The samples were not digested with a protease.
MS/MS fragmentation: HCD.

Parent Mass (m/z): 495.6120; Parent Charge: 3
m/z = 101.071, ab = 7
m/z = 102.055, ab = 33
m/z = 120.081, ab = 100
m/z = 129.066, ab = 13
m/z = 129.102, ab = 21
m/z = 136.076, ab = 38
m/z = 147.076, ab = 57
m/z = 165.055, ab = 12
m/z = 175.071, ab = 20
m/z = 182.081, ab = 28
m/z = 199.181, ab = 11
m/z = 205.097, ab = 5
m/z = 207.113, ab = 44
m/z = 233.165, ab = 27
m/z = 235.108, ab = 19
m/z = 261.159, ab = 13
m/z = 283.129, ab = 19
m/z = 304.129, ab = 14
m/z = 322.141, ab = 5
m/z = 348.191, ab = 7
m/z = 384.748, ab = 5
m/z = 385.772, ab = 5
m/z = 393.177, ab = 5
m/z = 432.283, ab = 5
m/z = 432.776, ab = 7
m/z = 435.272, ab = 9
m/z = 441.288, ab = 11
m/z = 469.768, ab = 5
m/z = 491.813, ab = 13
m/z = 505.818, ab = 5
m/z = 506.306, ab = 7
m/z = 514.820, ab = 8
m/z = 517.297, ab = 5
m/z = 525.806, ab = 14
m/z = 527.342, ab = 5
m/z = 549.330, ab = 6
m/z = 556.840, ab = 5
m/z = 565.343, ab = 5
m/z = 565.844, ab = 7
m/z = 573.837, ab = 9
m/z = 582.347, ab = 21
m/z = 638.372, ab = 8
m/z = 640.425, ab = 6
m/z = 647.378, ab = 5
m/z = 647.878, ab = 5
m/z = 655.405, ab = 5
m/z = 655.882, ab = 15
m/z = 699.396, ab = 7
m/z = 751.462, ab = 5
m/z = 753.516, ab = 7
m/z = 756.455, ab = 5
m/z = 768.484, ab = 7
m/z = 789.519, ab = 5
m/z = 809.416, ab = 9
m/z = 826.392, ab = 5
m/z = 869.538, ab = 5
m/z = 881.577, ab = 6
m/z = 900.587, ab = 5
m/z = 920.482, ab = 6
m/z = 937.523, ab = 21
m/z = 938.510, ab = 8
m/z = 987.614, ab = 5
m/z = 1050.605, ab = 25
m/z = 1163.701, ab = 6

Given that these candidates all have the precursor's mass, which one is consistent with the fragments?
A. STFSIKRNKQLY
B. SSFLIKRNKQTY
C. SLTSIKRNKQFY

Candidate B. b and y ions matched: 2 for A, 10 for B and 3 for C.

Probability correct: 99%
Fragment assignments: {"182.081": "y1", "283.129": "y2", "937.523": "y7", "1050.605": "y8", "525.806": "y8++", "582.347": "y9++", "655.882": "y10++", "699.396": "y11++", "175.071": "b2", "322.141": "b3", "393.177": "y3-H2O", "517.297": "y8-NH3++", "573.837": "y9-NH3++", "304.129": "b3-H2O", "147.076": "a2", "207.113": "internal SF-CO", "233.165": "internal FL-CO", "235.108": "internal SF", "261.159": "internal FL", "348.191": "internal SFL", "527.342": "internal KRNK", "101.071": "imm. Q", "120.081": "imm. F", "136.076": "imm. Y"}